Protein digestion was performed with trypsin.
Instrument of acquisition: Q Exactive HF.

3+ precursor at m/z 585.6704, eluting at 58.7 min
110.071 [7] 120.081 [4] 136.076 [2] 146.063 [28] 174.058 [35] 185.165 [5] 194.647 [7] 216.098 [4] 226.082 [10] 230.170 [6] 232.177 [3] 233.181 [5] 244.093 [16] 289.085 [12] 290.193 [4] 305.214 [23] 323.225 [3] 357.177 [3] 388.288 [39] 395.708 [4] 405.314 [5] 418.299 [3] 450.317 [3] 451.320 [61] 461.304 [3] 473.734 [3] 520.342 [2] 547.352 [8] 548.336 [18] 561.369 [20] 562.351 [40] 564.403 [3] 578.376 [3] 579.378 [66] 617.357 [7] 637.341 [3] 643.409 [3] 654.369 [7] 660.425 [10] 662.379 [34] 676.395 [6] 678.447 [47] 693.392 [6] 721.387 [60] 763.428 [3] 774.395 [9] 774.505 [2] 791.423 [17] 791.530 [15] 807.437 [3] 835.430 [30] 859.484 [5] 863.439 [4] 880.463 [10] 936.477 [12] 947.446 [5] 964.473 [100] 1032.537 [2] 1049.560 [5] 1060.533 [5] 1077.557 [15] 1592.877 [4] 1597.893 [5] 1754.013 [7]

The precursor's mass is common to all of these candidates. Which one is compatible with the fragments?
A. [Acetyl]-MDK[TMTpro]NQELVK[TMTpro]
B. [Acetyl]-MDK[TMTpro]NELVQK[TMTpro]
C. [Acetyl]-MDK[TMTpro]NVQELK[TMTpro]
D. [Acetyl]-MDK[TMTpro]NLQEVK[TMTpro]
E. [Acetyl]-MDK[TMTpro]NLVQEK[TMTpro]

Candidate B, [Acetyl]-MDK[TMTpro]NELVQK[TMTpro].

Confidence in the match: secure
Interpreted peaks: y1 (451.320) | y2 (579.378) | y2 2+ (290.193) | y3 (678.447) | y4 (791.530) | b1 (174.058) | b2 (289.085) | b3 (721.387) | b4 (835.430) | b5 (964.473) | b6 (1077.557) | y2-H2O (561.369) | y2-NH3 (562.351) | y4-NH3 (774.505) | b5-NH3 (947.446) | b5-H2O 2+ (473.734) | b6-NH3 (1060.533) | a1 (146.063) | a3 (693.392) | a4 (807.437) | a5 (936.477) | a6 (1049.560) | NE-CO internal (216.098) | NE-H2O internal (226.082) | NE internal (244.093) | NEL internal (357.177) | DK[TMTpro]-CO internal (520.342) | K[TMTpro]N internal (547.352) | DK[TMTpro] internal (548.336) | DK[TMTpro]N internal (662.379) | K[TMTpro]NE internal (676.395) | DK[TMTpro]NE internal (791.423) | tag ion (305.214)